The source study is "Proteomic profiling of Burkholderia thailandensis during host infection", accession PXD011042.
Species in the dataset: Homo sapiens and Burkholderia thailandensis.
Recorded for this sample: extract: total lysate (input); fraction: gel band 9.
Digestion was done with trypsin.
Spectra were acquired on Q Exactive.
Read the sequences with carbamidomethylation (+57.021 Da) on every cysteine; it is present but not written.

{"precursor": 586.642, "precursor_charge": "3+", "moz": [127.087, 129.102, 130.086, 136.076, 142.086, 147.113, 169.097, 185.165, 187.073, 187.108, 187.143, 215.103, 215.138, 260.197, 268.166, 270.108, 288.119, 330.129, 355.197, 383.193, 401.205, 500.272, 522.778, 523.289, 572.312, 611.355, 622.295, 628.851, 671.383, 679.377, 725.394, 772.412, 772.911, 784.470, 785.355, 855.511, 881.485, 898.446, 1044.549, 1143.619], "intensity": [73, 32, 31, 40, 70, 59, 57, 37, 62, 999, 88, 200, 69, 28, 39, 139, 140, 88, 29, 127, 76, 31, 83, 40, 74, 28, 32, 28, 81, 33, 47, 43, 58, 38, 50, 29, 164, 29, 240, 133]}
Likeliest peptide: DVDATIVYGVNHDVLK (prob. 0.99)
Explained intensity: 80%; Cleavages seen: 11 of 15; Source protein: Glyceraldehyde-3-phosphate dehydrogenase (gap, A0AAW9CYQ8); Protein positions: 129-144; Protein's organism: Burkholderia thailandensis; Precursor neutral mass: 1756.904 Da; Order not shown by the fragments: D1-V2, G9-V10, H12-V14
Fragment annotation: y1 +K (147.113), y2 +L (260.197), y5 +HDV (611.355), y6 +N (725.394), y8 +GV (881.485), y9 +Y (1044.549), y9++ (522.778), y10 +V (1143.619), y10++ (572.312), y11++ +I (628.851), y12++ +T (679.377), y14++ +DA (772.412), b2 +DV (215.103), b3 +D (330.129), y1-H2O (129.102), y1-NH3 (130.086), a2 (187.108), internal-DA (187.073), internal-TI-CO (187.143), internal-TI (215.138), internal-DAT-H2O (270.108), internal-DAT (288.119), internal-DATI (401.205), immonium Y (136.076), y14++ M+1 (772.911)